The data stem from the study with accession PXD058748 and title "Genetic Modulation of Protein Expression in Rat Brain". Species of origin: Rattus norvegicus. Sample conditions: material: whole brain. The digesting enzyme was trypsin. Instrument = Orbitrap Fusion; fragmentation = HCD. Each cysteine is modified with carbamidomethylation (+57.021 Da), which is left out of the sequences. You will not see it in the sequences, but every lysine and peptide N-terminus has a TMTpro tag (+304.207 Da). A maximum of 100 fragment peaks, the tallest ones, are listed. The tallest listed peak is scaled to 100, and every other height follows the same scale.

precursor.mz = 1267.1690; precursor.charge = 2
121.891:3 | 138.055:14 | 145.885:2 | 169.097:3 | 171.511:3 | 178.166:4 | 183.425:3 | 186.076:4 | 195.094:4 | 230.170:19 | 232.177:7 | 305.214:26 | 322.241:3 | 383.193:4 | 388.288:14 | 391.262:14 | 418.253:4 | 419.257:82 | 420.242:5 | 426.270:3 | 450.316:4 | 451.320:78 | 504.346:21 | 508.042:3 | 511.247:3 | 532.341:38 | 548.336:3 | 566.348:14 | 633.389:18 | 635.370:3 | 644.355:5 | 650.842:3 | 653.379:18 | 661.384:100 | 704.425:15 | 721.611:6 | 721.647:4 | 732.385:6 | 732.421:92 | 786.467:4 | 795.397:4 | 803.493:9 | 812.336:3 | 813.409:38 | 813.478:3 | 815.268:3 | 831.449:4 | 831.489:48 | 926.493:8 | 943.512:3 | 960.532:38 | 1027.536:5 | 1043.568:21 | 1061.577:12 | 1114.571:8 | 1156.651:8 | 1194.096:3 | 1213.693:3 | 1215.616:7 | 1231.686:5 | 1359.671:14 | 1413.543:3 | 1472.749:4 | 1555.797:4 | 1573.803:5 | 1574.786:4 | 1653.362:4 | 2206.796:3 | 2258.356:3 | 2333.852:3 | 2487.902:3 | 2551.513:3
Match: NLEAVETLGSTSTICSDK
Reliability: 0.99
Chemical formula: C94[13C]14H183N23[15N]4O39S
Theoretical neutral mass: 2532.3238 Da
Precursor error: -0.2 ppm
Intensity explained: 82%
Bonds covered: 17 of 17
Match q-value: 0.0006
Precursor neutral mass: 2532.323 Da
Order taken from the database: none
Ions assigned:
305.21	cleaved tag
391.26	a1
419.26	b1
451.32	y1
504.35	a2
532.34	b2
548.34	y2-18
566.35	y2
633.39	a3
635.37	y3-18
644.36	b3-17
653.38	y3
661.38	b3
704.43	a4
732.42	b4
795.40	y4-18
803.49	a5
813.41	y4
813.48	b5-18
831.49	b5
926.49	y5
943.51	b6-17
960.53	b6
1027.54	y6
1043.57	b7-18
1061.58	b7
1114.57	y7
1156.65	b8-18
1215.62	y8
1231.69	b9
1359.67	y10
1472.75	y11
1555.80	y12-18
1573.80	y12